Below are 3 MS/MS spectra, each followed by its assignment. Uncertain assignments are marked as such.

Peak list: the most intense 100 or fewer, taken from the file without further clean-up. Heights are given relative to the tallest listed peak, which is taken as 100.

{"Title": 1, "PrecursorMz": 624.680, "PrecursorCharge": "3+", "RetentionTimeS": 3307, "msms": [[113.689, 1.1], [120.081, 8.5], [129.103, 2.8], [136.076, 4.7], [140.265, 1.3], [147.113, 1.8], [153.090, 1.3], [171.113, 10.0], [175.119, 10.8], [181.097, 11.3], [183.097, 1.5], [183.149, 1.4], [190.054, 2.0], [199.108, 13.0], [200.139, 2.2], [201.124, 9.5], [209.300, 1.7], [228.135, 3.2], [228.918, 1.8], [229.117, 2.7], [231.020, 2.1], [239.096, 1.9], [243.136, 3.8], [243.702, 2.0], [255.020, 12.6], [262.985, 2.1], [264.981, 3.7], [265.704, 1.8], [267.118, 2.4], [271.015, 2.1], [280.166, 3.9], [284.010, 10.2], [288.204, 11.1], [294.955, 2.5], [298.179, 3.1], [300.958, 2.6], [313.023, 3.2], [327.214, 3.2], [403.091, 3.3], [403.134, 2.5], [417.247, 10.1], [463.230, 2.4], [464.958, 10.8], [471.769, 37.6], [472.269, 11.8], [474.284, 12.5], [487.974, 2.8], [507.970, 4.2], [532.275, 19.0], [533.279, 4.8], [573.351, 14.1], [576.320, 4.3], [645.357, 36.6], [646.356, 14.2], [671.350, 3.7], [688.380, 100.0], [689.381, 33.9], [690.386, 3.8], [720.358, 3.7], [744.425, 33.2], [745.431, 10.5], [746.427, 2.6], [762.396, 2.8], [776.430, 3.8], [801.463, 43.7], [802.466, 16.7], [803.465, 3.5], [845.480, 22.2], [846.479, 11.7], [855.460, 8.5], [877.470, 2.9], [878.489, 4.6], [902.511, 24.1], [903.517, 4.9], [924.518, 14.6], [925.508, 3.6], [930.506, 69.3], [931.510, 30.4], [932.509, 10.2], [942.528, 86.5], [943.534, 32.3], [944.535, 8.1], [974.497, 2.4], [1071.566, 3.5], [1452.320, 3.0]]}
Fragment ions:
mz,ion
175.119,y1+ +R
288.204,y2+ +I
417.247,y3+ +E
532.275,y4+ +D
645.357,y5+ +I
744.425,y6+ +V
845.480,y7+ +T
942.528,y8+ +P
471.769,y8++
1071.566,y9+ +E
327.214,b3+ +RAV
474.284,b4+ +F
573.351,b5+ +V
688.380,b6+ +D
801.463,b7+ +L
930.506,b8+ +E
924.518,y8-H2O+
925.508,y8-NH3+
671.350,b6-NH3+
902.511,a8+
171.113,internal AV
181.097,internal PT-H2O
199.108,internal PT
201.124,internal TV
229.117,internal DL
243.136,internal LE
280.166,internal PTV-H2O
298.179,internal PTV
120.081,immonium F
472.269,y8++ isotope
533.279,y4+ isotope
646.356,y5+ isotope
689.381,b6+ isotope
690.386,b6+ 2nd isotope
745.431,y6+ isotope
746.427,y6+ 2nd isotope
802.466,b7+ isotope
803.465,b7+ 2nd isotope
846.479,y7+ isotope
903.517,a8+ isotope
931.510,b8+ isotope
932.509,b8+ 2nd isotope
943.534,y8+ isotope
944.535,y8+ 2nd isotope
Hits:
* RAVFVDLEPTVIDEIR [almost certain]

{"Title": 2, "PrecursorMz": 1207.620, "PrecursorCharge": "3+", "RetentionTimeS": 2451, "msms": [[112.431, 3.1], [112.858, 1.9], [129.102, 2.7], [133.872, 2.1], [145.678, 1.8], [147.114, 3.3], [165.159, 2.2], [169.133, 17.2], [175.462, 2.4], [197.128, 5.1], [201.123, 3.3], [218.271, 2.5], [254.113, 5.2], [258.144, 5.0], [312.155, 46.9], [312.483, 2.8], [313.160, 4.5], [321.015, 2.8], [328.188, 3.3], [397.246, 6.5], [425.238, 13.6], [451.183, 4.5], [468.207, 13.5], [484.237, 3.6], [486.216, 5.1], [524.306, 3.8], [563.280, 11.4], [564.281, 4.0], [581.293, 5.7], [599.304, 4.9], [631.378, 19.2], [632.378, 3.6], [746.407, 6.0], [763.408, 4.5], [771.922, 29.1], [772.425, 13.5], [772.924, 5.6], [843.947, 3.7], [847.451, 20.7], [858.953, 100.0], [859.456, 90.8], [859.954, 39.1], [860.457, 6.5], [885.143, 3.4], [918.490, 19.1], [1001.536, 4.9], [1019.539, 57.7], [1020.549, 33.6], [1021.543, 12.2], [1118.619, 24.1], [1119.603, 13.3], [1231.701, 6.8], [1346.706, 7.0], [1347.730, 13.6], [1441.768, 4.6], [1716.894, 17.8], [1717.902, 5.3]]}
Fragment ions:
mz,ion
147.114,y1+ +K
631.378,y5+
746.407,y6+ +D
847.451,y7+ +T
918.490,y8+ +A
1019.539,y9+ +T
1118.619,y10+ +V
1231.701,y11+ +L
1346.706,y12+ +D
771.922,y14++ +PV
1716.894,y16+ +SS
858.953,y16++
328.188,b3+ +EVV
129.102,y1-H2O+
258.144,y2-H2O+
1001.536,y9-H2O+
763.408,y14-NH3++
201.123,a2+
169.133,internal PV-CO
197.128,internal PV
312.155,internal PVD
425.238,internal PVDL
524.306,internal PVDLV
313.160,internal PVD isotope
632.378,y5+ isotope
772.425,y14++ isotope
772.924,y14++ 2nd isotope
859.456,y16++ isotope
859.954,y16++ 2nd isotope
860.457,y16++ 3rd isotope
1020.549,y9+ isotope
1717.902,y16+ isotope
Hits:
* EVVC[Carbamidomethyl]EAIKNEMNVM[Oxidation]LKSSPVDLVTATDQKVEK [about even]
* EVVC[Carbamidomethyl]EAIKNEM[Oxidation]NVMLKSSPVDLVTATDQKVEK [about even]

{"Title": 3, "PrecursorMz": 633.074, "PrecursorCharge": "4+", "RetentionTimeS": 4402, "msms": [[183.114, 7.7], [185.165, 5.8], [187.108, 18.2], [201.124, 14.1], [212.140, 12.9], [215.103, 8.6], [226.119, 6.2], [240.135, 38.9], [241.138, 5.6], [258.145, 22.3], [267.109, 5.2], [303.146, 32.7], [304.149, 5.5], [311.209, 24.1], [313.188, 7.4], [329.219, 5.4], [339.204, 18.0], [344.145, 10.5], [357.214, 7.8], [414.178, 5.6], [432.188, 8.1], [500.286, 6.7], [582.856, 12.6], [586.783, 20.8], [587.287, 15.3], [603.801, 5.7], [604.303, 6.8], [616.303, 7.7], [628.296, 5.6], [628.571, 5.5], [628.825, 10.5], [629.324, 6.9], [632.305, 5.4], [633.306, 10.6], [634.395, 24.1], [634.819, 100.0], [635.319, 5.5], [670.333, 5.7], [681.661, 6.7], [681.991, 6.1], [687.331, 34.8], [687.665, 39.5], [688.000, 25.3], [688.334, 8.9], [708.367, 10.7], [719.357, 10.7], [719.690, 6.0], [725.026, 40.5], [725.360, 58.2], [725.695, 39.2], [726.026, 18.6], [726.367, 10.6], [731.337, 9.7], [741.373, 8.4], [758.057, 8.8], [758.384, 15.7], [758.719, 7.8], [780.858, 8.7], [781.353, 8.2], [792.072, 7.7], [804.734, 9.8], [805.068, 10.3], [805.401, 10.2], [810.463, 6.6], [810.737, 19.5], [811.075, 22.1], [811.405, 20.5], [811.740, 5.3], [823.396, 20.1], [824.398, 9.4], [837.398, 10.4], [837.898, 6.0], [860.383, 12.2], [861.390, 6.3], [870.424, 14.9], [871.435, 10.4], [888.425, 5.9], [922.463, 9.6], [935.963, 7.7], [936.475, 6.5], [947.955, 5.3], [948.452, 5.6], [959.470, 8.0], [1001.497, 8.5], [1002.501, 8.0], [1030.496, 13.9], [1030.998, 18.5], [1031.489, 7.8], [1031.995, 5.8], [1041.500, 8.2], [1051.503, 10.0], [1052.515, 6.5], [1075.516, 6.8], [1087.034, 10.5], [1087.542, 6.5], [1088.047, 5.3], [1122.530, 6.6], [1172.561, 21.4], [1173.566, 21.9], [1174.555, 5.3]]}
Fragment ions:
mz,ion
303.146,y2+ +HF
432.188,y3+ +E
616.303,y5+ +AI
731.337,y6+ +D
860.383,y7+ +E
1075.516,y9+ +SK
1172.561,y10+ +P
586.783,y10++
780.858,y13++ +EQM
837.398,y14++ +L
1030.496,y18++
687.331,y18+++
1087.034,y19++ +I
725.026,y19+++
758.057,y20+++ +V
810.737,y22+++ +GT
258.145,b3+ +VGT
357.214,b4+ +V
414.178,y3-H2O+
240.135,b3-H2O+
339.204,b4-H2O+
329.219,a4+
628.571,precursor-H2O++++
183.114,internal TV-H2O
201.124,internal TV
267.109,internal EH
313.188,internal PSK
628.296,internal PSKEDA
241.138,b3-H2O+ isotope
304.149,y2+ isotope
587.287,y10++ isotope
628.825,precursor-H2O++++ isotope
687.665,y18+++ isotope
688.000,y18+++ 2nd isotope
688.334,y18+++ 3rd isotope
725.360,y19+++ isotope
725.695,y19+++ 2nd isotope
726.026,y19+++ 3rd isotope
781.353,y13++ isotope
811.075,y22+++ isotope
811.405,y22+++ 2nd isotope
811.740,y22+++ 3rd isotope
837.898,y14++ isotope
861.390,y7+ isotope
1030.998,y18++ isotope
1087.542,y19++ isotope
1088.047,y19++ 2nd isotope
1173.566,y10+ isotope
Hits:
* VGTVIGSNKLEQMPSKEDAIEHF [almost certain]

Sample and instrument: The sample analysed here came from Homo sapiens. Ions fragmented via HCD.